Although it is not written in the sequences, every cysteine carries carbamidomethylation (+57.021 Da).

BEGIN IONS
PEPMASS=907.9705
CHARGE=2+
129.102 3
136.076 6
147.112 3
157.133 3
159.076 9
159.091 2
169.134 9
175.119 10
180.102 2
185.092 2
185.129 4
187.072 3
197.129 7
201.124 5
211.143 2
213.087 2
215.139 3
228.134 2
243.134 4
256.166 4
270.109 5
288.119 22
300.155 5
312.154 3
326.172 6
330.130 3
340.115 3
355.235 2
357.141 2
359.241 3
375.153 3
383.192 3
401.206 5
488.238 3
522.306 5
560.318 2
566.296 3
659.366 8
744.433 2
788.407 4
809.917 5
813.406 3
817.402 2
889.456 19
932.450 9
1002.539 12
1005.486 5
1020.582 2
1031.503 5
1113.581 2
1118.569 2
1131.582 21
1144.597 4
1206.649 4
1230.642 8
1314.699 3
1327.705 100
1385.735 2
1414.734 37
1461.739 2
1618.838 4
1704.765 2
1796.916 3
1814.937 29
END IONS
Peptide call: TGELSPVEITEHYLAR
Conf.: 0.99
Formula: C80H127N21O27
Calculated mass: 1813.9210 Da
Precursor error: +3.0 ppm
Organism: Streptomyces rimosus
Peak identities:
mz,ion
1327.705,y11
1414.734,y12
1814.937,p
288.119,b3
1131.582,y9
889.456,y7
1002.539,y8
175.119,y1
169.134,int(PV-CO)
159.076,b2
1230.642,y10
659.366,y5
197.129,int(PV)
136.076,imm. Y
326.172,int(PVE)
270.109,b3-H2O
401.206,b4
300.155,int(GEL)
522.306,y4
201.124,int(LS)
788.407,y6
243.134,int(EL)
185.129,int(LA)
187.072,int(GE)
488.238,b5
813.406,b8
215.139,int(IT)
566.296,y9^2+
157.133,int(LA-CO)
383.192,b4-H2O
359.241,y3
185.092,int(SP)
1113.581,y9-H2O

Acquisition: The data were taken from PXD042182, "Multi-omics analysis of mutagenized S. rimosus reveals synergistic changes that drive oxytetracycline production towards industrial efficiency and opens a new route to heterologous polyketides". The material is from Streptomyces rimosus subsp. rimosus. Sample details: material: cells. Cleaved with trypsin. Mass spectrometer used: Q Exactive HF. Peaks come from MaxQuant's processed lists, in which most multiply charged fragments are given as 1+.